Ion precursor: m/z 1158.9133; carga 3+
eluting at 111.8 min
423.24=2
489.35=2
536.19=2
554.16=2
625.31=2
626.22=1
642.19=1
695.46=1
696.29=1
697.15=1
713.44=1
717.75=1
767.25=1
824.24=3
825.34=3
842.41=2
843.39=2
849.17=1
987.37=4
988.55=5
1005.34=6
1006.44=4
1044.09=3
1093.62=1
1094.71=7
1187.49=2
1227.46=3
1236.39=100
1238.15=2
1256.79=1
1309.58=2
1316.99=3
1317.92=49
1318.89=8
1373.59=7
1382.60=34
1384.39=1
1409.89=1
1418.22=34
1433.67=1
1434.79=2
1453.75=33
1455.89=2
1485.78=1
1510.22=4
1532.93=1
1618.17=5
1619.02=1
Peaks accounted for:
* 625.31 = b6-NH3
* 842.41 = b8
* 987.37 = b9-H2O
* 988.55 = b9-NH3
* 1005.34 = b9
* 1006.44 = b9 iso1
* 1187.49 = y18²⁺
* 1316.99 = y20²⁺
Match: QIDTLAAEYPSVTNYLYVTYNGQEHDIK[+229.1629] (prob. 0.90)
Share of listed intensity explained: 8%
Taxon: Mus musculus
Residues whose order the peaks leave open: Q1-E8, S11-K28

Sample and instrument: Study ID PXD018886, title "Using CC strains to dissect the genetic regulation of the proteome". The sample was sourced from Mus musculus. Liver proteomes from male and female mice of 58 Collaborative Cross inbred strains were profiled to study genetic and sex regulation of protein abundance and map protein QTLs. Samples were multiplexed in twelve TMT11plex sets with a pooled reference channel, each fractionated before LC-MS/MS. Conditions of this sample: material: liver; strain: Collaborative Cross inbred strains (mixed); mixed: 10 Collaborative Cross mice of both sexes plus pooled reference channel. Proteins were proteolysed with trypsin. Fragment spectra were generated by CID and measured on Orbitrap Fusion Lumos. Fragments were measured at unit resolution, so match them within 0.5 m/z.